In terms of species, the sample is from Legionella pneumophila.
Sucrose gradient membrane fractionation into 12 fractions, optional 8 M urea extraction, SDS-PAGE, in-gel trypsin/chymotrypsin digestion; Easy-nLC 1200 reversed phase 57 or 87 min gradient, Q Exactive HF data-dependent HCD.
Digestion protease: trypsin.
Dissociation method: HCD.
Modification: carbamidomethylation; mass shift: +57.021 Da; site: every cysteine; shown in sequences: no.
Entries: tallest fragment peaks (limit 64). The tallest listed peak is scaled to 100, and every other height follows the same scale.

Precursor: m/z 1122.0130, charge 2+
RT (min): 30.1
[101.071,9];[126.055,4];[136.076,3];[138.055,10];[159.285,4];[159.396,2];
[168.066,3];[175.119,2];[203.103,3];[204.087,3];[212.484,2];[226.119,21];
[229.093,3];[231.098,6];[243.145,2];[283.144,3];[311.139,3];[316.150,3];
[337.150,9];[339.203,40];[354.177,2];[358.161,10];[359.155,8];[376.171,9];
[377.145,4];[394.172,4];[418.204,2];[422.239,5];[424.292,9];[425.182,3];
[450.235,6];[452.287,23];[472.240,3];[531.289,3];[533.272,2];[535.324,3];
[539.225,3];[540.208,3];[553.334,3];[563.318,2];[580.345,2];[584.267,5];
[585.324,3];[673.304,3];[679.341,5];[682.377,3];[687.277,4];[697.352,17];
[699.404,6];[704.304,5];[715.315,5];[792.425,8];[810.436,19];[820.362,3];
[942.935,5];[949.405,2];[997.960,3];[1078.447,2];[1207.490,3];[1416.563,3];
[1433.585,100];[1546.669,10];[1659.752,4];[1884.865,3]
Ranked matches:
- TEQPQLIPEEEECELNER (prob. 99%)
Theoretical neutral mass: 2242.0060 Da; Error: +2.4 ppm; Matched intensity: 67%; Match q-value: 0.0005; Species: Legionella pneumophila; Measured neutral mass: 2242.011 Da
Fragment ions: y_1 at 175.119; y_3 at 418.204; y_4 at 531.289; y_6 at 820.362; y_7 at 949.405; y_8 at 1078.447; y_9 at 1207.490; y_11 at 1433.585; y_12 at 1546.669; y_13 at 1659.752; y_15 at 1884.865; y_15 2+ at 942.935; b_2 at 231.098; b_3 at 359.155; b_5 at 584.267; b_6 at 697.352; b_7 at 810.436; y_11-NH3 at 1416.563; y_16-H2O 2+ at 997.960; b_6-H2O at 679.341; b_7-H2O at 792.425; a_2 at 203.103; int. QP at 226.119; int. PQL at 339.203; int. QPQ at 354.177; int. PQLI at 452.287; immonium Q at 101.071